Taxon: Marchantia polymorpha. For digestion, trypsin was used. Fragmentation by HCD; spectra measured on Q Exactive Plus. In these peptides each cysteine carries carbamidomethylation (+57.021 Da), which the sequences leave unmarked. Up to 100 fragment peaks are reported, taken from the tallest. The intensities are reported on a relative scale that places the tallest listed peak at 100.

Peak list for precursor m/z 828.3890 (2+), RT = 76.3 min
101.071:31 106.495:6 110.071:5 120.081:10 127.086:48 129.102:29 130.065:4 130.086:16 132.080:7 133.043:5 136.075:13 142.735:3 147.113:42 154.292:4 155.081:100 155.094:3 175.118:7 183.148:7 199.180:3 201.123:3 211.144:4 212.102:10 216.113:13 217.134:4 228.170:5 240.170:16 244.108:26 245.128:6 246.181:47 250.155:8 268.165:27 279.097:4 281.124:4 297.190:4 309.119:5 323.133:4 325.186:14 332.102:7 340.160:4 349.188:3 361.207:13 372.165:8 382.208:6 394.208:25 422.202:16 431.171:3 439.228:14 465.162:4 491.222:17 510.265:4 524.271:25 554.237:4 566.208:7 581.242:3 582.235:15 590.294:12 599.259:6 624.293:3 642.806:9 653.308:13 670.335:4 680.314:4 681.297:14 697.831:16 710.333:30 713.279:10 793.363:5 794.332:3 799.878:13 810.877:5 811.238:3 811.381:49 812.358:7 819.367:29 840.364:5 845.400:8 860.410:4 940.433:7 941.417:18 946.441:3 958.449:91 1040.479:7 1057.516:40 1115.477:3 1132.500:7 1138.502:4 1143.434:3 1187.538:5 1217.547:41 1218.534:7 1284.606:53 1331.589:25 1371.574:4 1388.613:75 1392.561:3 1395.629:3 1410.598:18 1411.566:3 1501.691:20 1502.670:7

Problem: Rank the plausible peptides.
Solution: GPLGNCVFTGEYDVK
Estimated probability: 99%

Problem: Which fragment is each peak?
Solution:
120.081 immonium F
127.086 a2
129.102 y1-H2O
130.086 y1-NH3
133.043 immonium C(cam)
136.075 immonium Y
147.113 y1
155.081 b2
183.148 int(PL-CO)
211.144 int(PL)
228.170 y2-H2O
240.170 a3
246.181 y2
250.155 b3-H2O
268.165 b3
279.097 int(YD)
297.190 a4
325.186 b4
332.102 int(GNC)
361.207 y3
382.208 int(PLGN)
422.202 b5-NH3
431.171 int(GNCV)
439.228 b5
465.162 int(GEYD)
524.271 y4
582.235 b6-NH3
599.259 b6
653.308 y5
680.314 b7-H2O
681.297 b7-NH3
710.333 y6
793.363 y7-H2O
799.878 y14²⁺
811.381 y7
845.400 b8
940.433 y8-H2O
941.417 y8-NH3
946.441 b9
958.449 y8
1057.516 y9
1115.477 b11-NH3
1132.500 b11
1217.547 y10
1331.589 y11
1371.574 y12-NH3
1388.613 y12
1410.598 b13
1501.691 y13

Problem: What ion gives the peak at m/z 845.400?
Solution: You are looking at b8 at m/z 845.400, which corresponds to the first 8 residues (GPLGNCVF), charge 1+.

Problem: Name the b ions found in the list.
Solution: b2, b3, b4, b5, b6, b8, b9, b11 and b13.